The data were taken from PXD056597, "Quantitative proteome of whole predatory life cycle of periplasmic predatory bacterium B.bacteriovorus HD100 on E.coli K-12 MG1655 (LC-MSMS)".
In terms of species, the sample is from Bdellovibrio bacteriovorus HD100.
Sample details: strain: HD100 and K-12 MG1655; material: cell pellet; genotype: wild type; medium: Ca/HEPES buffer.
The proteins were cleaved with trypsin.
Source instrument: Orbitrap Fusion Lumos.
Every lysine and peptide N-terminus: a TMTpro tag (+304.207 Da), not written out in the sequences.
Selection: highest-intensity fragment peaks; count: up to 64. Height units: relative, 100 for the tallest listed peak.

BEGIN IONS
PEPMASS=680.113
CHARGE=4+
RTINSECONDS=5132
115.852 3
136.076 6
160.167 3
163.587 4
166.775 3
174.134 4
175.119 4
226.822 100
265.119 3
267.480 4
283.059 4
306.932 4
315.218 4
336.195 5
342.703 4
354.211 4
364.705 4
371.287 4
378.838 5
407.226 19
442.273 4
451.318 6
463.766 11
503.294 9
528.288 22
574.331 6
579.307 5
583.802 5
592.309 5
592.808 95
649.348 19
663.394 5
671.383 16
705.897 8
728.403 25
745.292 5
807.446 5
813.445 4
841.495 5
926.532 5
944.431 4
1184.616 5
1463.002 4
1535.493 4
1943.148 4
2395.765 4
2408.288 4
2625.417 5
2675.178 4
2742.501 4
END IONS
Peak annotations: 175.119 y1 +R; 503.294 y4 +TVQ; 574.331 y5 +A; 671.383 y6 +P; 336.195 y6^2; 728.403 y7 +G; 364.705 y7^2; 841.495 y8 +L; 442.273 b1 +H; 342.703 b3^2 +LE; 813.445 b4 +E; 407.226 b4^2; 926.532 b5 +I; 463.766 b5^2; 528.288 b6^2 +E; 1184.616 b7 +E; 592.808 b7^2; 649.348 b8^2 +I; 705.897 b9^2 +L; 583.802 b7-H2O^2; 265.119 internal YT; 136.076 immonium Y
What it could be: {"HLEEIEEILYTSDLGPATVQR": "99%"}
Calculated mass: 2716.4244 Da | Bonds covered: 14 of 20 | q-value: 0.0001 | Protein match: Signal recognition particle receptor FtsY (ftsY, Q6MNR5) | Protein positions: 126-146 | Precursor neutral mass: 2716.423 Da | Stretches of unproven order: L2-E3, Y10-D13, T18-Q20